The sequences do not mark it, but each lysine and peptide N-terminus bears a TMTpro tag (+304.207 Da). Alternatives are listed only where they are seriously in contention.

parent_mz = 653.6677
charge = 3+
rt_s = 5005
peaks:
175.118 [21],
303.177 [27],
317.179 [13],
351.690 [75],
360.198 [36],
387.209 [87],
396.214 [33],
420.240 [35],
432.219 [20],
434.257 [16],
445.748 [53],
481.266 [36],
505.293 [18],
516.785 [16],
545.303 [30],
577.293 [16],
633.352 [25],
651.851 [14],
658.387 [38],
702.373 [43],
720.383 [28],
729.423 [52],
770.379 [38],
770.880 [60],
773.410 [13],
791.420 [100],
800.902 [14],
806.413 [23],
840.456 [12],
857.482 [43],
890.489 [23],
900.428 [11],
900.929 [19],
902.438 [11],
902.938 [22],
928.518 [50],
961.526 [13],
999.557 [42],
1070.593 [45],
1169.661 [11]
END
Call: DYRDAIDALFDANR [probable, 90%]
Modifications: only the fixed ones
Calculated mass: 1957.9818 Da
Matched intensity: 18%
Observed mass: 1957.981 Da
Order not shown by the fragments: Y2-D7, A8-D11, A12-N13
Assignments:
175.118 y1
360.198 y3
806.413 y7
770.379 y13(2+)
420.240 b1
577.293 b7(2+)
770.880 y13(2+)+i
Likely also present: EAQSAVAAAQALLEQR, charge 3, m/z 654.03; its peaks: y2 303.177, y3 432.219, b2 505.293, y4 545.303, b3 633.352, y5 658.387, b4 720.383, y6 729.423, b5 791.420, y7 857.482, b6 890.489, y8 928.518, b7 961.526, y9 999.557, y10 1070.593, y11 1169.661

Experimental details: The peptides result from digestion with trypsin. Instrument for these spectra: Orbitrap Fusion Lumos.